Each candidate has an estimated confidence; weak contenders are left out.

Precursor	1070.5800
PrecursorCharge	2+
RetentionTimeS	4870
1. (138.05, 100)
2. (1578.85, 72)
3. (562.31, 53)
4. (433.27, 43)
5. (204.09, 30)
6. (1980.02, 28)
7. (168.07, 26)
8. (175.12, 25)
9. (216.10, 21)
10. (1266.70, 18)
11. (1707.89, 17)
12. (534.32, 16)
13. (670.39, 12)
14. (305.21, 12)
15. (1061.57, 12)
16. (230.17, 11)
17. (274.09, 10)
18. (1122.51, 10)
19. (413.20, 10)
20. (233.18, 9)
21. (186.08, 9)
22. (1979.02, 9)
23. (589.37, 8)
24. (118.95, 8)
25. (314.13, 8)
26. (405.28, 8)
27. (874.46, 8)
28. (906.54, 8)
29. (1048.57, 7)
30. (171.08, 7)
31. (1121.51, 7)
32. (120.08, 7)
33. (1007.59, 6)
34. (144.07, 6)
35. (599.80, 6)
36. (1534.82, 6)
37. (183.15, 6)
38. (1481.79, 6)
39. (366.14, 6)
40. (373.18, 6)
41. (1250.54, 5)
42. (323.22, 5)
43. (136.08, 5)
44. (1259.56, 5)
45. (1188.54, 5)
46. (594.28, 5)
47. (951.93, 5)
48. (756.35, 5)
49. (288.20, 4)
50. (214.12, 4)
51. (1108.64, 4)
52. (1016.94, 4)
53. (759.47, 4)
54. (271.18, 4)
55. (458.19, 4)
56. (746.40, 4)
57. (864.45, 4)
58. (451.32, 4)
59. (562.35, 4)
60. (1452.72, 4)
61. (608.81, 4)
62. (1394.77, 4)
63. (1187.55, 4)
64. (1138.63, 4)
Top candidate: [TMTpro]-QEPSQGTTTFAVTSILR
Conf.: secure
Monoisotopic mass: 2139.1496 Da
Mass error: -2.0 ppm
Explained intensity: 48%
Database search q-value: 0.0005
Residues whose order the peaks leave open: G6-T7, T13-I15
Fragment assignments:
175.12 y1
288.20 y2
589.37 y5
759.47 y7
906.54 y8
1007.59 y9
1108.64 y10
1266.70 y12
1394.77 y13
1481.79 y14
1578.85 y15
1707.89 y16
433.27 b1
562.31 b2
746.40 b4
874.46 b5
1452.72 b11
271.18 y2-NH3
405.28 a1
534.32 a2
1061.57 precursor-H2O++
216.10 internal-SQ
314.13 internal-EPS
120.08 F immonium
305.21 tag ion

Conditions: The sample material stems from Homo sapiens. The protein sample was treated with trypsin for digestion. Spectra were acquired by HCD fragmentation; the instrument was Orbitrap Exploris 480.